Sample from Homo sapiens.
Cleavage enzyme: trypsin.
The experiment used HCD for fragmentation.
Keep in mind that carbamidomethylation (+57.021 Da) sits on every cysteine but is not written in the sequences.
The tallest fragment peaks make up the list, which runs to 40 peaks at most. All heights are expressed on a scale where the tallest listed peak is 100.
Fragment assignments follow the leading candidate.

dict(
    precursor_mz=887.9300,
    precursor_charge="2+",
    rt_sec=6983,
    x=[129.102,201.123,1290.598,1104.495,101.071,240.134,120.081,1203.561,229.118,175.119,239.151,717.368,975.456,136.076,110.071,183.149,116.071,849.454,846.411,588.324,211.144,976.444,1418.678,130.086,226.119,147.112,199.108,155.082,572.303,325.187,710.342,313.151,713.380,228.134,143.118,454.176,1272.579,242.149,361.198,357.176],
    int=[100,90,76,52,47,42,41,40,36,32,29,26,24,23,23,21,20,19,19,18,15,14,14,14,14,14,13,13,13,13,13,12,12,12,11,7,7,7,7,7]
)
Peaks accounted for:
mz,ion
101.07,imm. Q
175.12,y1
201.12,a2
228.13,int. QV
229.12,b2
242.15,int. LQ
357.18,b3
361.20,y2
572.30,b5
588.32,y4
717.37,y5
846.41,y6
975.46,y7
1104.50,y8
1203.56,y9
1272.58,y10-18
1290.60,y10
1418.68,y11
Likeliest peptide: DLQKSVEEEEQVWR
Certainty: fairly high
Modifications: none | Monoisotopic mass: 1773.8533 Da | Bond coverage: 11 of 13 | Measured neutral mass: 1773.845 Da | Order not shown by the fragments: D1-L2, Q11-V12